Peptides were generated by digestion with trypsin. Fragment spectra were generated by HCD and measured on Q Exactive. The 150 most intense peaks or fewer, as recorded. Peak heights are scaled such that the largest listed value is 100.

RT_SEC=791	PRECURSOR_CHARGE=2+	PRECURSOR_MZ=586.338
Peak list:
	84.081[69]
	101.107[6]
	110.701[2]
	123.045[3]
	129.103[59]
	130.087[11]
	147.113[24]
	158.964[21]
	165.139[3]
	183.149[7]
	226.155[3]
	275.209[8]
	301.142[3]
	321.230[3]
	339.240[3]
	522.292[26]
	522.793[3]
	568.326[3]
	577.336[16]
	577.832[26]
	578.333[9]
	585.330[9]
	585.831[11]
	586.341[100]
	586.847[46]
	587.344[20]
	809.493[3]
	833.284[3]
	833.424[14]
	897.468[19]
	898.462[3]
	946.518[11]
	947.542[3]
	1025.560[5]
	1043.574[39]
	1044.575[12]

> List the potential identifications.
KPITNDEVKK
Conf.: 98%
Lower-ranked matches: none close

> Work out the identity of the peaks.
84.081 imm K-NH3
101.107 a_1
129.103 y_1-H2O
130.087 y_1-NH3
147.113 y_1
226.155 b_2
275.209 y_2
321.230 b_3-H2O
339.240 b_3
522.292 y_9++
522.793 y_9++ M+1
577.336 p-H2O++
577.832 p-NH3++
578.333 p-NH3++ M+1
586.341 p++
586.847 p++ M+1
587.344 p++ M+2
897.468 b_8
946.518 y_8
1025.560 b_9
1043.574 y_9
1044.575 y_9 M+1